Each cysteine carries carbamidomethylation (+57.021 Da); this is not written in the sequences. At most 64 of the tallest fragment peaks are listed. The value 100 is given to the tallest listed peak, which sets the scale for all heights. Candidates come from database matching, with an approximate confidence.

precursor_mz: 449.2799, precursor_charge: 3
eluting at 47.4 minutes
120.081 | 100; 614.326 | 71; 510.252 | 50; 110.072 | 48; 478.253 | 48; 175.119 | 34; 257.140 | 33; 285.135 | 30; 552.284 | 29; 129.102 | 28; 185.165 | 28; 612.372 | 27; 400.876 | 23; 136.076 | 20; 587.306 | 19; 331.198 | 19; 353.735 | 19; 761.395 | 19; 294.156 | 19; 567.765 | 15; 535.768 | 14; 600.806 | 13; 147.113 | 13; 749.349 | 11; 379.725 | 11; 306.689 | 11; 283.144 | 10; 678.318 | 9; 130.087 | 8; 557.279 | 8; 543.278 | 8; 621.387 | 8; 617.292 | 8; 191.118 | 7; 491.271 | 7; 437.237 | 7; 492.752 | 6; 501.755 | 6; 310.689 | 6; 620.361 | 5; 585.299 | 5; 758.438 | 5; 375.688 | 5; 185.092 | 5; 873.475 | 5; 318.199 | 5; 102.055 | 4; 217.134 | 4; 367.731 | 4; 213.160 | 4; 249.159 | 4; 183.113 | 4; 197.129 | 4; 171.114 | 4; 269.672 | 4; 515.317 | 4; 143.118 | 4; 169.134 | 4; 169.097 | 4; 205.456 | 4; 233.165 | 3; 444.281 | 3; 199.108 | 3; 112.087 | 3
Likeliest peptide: SKKPPPVPALPSK
Estimated probability: 0.90
Runners-up: none
Mods: none
Formula: C63H108N16O16
Precursor mass error: +3.7 ppm
Intensity explained: 15%
Protein: E3 ubiquitin/ISG15 ligase TRIM25 (TRIM25, Q14258)
Position in protein: 390-402
Order not shown by the fragments: S1-P5, P11-S12
What each peak is: 147.113 [y1] | 331.198 [y3] | 444.281 [y4] | 515.317 [y5] | 612.372 [y6] | 306.689 [y6²⁺] | 269.672 [b5²⁺] | 318.199 [b6²⁺] | 367.731 [b7²⁺] | 129.102 [y1-H2O] | 130.087 [y1-NH3] | 249.159 [y5-H2O²⁺] | 621.387 [y12-NH3²⁺] | 199.108 [b2-NH3]

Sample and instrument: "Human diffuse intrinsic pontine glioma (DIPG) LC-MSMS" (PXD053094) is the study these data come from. In terms of species, the sample is from Homo sapiens. The sample: material: anti-Flag immunoprecipitate from whole-cell lysate; extract: Flag affinity pull-down, SDS-PAGE gel bands. Protease: trypsin. Instrument: Q Exactive HF; fragmentation: HCD.